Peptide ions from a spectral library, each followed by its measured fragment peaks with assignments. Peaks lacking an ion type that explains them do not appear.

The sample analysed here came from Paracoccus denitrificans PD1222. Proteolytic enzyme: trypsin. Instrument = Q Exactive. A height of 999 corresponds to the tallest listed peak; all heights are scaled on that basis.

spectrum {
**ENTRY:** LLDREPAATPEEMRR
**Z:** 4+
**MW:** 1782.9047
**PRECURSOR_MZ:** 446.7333
Ion m/z | Height | Ion
169.097 | 48 | internal PA
175.119 | 334 | y1
199.108 | 67 | internal TP
199.181 | 452 | a2
227.102 | 67 | internal EP
227.175 | 70 | b2
231.634 | 166 | y3²⁺
272.135 | 40 | internal DR
296.156 | 160 | y4²⁺
385.220 | 40 | internal LDR
400.691 | 157 | y6-NH3²⁺
409.203 | 564 | y6²⁺
459.728 | 166 | y7²⁺
481.578 | 272 | y12³⁺
495.245 | 254 | y8²⁺
498.233 | 50 | internal DREP
519.920 | 753 | y13³⁺
530.765 | 173 | y9²⁺
557.615 | 999 | y14³⁺
574.278 | 46 | y4-NH3
579.291 | 262 | y10²⁺
591.304 | 42 | y4
599.352 | 71 | a5
627.347 | 165 | b5
634.808 | 38 | y11-H2O²⁺
635.311 | 44 | y11-H2O²⁺ 13C
643.813 | 66 | y11²⁺
703.318 | 59 | y5-NH3
795.440 | 42 | b7
800.372 | 111 | y6-NH3
817.398 | 118 | y6
}
Reliability: 99%

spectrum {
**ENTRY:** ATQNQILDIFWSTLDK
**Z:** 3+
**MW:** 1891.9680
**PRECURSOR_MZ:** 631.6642
Ion m/z | Height | Ion
145.097 | 142 | a2
147.113 | 205 | y1
159.092 | 735 | W immonium
161.092 | 333 | internal ST-CO
173.093 | 112 | b2
189.087 | 44 | internal ST
201.123 | 262 | internal LD-CO
229.118 | 334 | internal LD
233.166 | 195 | internal IF-CO
243.110 | 241 | internal QN
244.130 | 47 | y2-H2O
261.160 | 139 | internal IF
262.140 | 353 | y2
283.140 | 120 | b3-H2O
306.160 | 108 | internal FW-CO
330.166 | 41 | internal TLD
334.156 | 190 | internal FW
342.204 | 110 | internal ILD
356.192 | 120 | internal NQI
366.683 | 98 | y6-NH3²⁺
371.167 | 100 | internal QNQ
375.226 | 162 | y3
415.195 | 124 | b4
417.200 | 46 | internal STLD
470.259 | 93 | internal QILD
476.272 | 327 | y4
526.226 | 159 | b5-NH3
543.253 | 482 | b5
563.304 | 859 | y5
628.343 | 88 | a6
638.330 | 97 | b6-H2O
639.310 | 176 | b6-NH3
656.336 | 306 | b6
731.370 | 43 | y6-H2O
732.358 | 43 | y6-NH3
749.383 | 999 | y6
867.429 | 100 | b8-NH3
884.446 | 257 | b8
896.451 | 657 | y7
980.514 | 43 | b9-NH3
1009.537 | 125 | y8
1124.563 | 214 | y9
1237.655 | 43 | y10
}
Reliability: 99%